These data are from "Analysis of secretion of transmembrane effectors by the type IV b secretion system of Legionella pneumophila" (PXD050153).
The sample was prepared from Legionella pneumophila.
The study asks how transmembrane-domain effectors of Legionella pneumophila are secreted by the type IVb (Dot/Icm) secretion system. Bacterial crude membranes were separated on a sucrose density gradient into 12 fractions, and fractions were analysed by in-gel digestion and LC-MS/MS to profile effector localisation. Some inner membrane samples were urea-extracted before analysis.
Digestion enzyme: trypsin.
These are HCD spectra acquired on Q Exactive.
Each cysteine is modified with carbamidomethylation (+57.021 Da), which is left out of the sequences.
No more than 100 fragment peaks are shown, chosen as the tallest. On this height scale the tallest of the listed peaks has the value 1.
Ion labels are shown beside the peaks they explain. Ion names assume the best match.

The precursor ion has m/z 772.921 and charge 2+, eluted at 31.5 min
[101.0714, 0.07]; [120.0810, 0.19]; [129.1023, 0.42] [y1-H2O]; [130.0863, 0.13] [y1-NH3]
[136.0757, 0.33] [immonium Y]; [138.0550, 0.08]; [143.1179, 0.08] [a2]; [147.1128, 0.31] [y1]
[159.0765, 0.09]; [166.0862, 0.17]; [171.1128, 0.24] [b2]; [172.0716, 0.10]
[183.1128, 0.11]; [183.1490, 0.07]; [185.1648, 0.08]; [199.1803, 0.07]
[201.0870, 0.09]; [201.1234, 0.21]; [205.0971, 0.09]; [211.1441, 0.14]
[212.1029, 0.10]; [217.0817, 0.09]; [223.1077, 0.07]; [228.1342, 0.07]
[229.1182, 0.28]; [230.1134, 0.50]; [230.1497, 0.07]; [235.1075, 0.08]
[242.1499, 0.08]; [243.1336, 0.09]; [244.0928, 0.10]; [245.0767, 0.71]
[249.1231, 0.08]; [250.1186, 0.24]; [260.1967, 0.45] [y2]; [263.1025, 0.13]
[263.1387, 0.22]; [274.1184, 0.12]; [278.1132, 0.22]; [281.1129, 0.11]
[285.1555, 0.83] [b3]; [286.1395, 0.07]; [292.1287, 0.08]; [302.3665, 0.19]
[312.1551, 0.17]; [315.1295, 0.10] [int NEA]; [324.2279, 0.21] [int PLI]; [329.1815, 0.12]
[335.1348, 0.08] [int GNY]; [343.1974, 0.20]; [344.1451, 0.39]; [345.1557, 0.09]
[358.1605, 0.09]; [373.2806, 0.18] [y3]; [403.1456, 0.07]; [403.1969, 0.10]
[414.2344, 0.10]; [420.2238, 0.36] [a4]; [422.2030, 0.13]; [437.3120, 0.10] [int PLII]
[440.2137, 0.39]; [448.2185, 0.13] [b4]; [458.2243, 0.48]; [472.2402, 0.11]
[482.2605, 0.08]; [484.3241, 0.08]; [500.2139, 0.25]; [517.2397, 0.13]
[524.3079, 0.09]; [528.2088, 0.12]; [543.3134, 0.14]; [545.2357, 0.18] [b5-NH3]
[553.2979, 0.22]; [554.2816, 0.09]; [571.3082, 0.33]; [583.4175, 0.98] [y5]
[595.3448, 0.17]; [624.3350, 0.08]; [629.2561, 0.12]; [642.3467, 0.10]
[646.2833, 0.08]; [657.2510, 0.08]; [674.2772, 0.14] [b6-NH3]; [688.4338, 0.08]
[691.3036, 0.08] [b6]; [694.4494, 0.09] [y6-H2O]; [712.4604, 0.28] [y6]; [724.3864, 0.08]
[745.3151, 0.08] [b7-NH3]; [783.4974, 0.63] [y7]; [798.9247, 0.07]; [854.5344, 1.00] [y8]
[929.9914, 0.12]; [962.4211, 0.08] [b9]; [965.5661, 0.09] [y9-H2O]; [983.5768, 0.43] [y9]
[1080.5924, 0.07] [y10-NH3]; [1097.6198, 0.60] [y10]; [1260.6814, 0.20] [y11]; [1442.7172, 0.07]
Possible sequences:
1. LGNYNEAAEPLIIK | 0.99
Mods: none | Chemical formula: C70H113N17O22 | Bond coverage: 11 of 13 | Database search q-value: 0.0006